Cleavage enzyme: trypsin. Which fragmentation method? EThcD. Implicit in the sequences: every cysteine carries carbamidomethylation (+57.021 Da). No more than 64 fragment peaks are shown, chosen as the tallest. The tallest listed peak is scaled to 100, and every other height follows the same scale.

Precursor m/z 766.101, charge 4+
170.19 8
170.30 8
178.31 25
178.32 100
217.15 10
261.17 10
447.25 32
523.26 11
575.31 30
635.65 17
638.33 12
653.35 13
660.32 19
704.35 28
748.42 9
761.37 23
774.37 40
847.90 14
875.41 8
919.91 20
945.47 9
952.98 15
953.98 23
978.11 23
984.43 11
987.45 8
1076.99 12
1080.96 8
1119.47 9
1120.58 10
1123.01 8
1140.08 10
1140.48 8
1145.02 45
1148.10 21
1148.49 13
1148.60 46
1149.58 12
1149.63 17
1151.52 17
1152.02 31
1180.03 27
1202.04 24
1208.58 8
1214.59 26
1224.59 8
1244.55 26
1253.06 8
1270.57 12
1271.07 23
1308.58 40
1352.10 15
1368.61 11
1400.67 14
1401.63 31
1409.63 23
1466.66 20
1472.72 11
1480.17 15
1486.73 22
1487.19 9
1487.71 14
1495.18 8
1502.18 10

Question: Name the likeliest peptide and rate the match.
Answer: SRWQEGNVFSCSVM(ox)HEALHNHYTQK - 99%

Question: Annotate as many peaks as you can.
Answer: c19^2 = 1145.02, z6 = 774.37, z22^2 = 1308.58, c3 = 447.25, z23^2 = 1401.63, z19^2+i = 1152.02, c4 = 575.31, c5 = 704.35, z20^2 = 1180.03, z21^2 = 1244.55, c20^2 = 1202.04, c24^3 = 978.11, c6 = 761.37, y23^2 = 1409.63, c21^2+i = 1271.07, c24^2 = 1466.66, c15^2 = 919.91, z5 = 660.32, z19^2 = 1151.52, c22^2 = 1352.10, z14^2 = 847.90, c21^2 = 1270.57, c11 = 1368.61, z4 = 523.26, c16^2 = 984.43, c2 = 261.17, c7 = 875.41, c10 = 1208.58, b21-H2O^2 = 1253.06, z10 = 1224.59

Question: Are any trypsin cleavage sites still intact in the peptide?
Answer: The peptide has 1, after R2.

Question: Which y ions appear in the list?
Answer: y23.

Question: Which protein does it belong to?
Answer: Immunoglobulin heavy constant gamma 4 (IGHG4, P01861), residues 295 to 319.